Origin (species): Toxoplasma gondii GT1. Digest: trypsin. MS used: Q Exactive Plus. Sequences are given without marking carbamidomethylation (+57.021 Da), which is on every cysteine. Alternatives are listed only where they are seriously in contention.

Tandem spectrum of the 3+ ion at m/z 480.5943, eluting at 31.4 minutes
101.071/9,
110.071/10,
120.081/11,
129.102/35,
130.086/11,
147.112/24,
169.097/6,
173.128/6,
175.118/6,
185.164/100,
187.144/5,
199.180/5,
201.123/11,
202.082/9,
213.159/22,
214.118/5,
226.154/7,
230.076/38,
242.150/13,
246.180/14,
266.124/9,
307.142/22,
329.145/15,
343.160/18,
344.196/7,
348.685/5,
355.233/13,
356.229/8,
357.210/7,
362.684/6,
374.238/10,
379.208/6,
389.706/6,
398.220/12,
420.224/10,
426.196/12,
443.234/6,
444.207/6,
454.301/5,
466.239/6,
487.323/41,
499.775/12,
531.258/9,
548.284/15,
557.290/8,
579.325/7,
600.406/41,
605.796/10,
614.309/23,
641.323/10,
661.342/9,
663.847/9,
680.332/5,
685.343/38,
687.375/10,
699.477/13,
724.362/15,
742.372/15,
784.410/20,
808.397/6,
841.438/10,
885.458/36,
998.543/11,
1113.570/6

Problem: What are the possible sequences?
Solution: IVNDLTVHQLCK
Est. probability: 0.99

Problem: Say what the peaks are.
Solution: 147.112 y1+, 307.142 y2+, 420.224 y3+, 548.284 y4+, 685.343 y5+, 784.410 y6+, 885.458 y7+, 443.234 y7++, 998.543 y8+, 499.775 y8++, 1113.570 y9+, 557.290 y9++, 614.309 y10++, 663.847 y11++, 213.159 b2+, 129.102 y1-H2O+, 130.086 y1-NH3+, 531.258 y4-NH3+, 605.796 y10-NH3++, 185.164 a2+, 173.128 int(TV-CO), 201.123 int(TV), 202.082 int(ND-CO), 214.118 int(VN), 230.076 int(ND), 242.150 int(QL), 266.124 int(HQ), 329.145 int(VND), 343.160 int(NDL), 379.208 int(HQL), 444.207 int(NDLT), 466.239 int(TVHQ), 101.071 Imm-Q, 110.071 Imm-H
Looks chimeric with: KPTEQGTVLLQVK, 3+, precursor 480.95. Ions: 226.154 b2+, 246.180 y2+, 374.238 y3+, 487.323 y4+, 600.406 y5+, 641.323 b6+, 699.477 y6+, 742.372 b7+, 841.438 b8+